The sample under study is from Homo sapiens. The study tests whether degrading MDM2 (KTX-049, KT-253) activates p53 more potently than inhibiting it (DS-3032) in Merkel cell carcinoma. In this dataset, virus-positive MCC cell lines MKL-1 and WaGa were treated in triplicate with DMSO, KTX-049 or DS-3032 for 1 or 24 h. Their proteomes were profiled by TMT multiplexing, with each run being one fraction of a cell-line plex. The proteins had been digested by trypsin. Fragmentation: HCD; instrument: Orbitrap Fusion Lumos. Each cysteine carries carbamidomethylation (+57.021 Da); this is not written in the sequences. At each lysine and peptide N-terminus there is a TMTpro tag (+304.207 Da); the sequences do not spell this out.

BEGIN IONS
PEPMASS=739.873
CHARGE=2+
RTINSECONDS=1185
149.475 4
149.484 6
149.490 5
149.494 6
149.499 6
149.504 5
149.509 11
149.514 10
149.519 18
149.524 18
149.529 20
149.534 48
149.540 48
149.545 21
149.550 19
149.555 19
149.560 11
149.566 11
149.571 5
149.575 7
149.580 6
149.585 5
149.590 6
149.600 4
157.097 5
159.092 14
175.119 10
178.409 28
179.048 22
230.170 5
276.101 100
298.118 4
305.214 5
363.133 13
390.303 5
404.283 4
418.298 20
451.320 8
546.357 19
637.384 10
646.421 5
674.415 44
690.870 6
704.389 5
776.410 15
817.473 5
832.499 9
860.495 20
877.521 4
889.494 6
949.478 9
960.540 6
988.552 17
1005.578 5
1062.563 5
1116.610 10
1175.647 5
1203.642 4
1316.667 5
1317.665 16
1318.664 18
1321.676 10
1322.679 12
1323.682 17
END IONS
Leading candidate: IQQWQQSPC
ID confidence: 99%
Intensity explained: 37%
Cleavages seen: 8 of 8
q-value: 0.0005
Protein's organism: Homo sapiens
Neutral mass: 1477.731 Da
Explained peaks: immonium W 159.092; y1 179.048; y2 276.101; intact tag 305.214; y3 363.133; a1 390.303; b1 418.298; b2 546.357; a3 646.421; b3 674.415; a4 832.499; b4 860.495; b5 988.552; b6 1116.610; a7 1175.647; b7 1203.642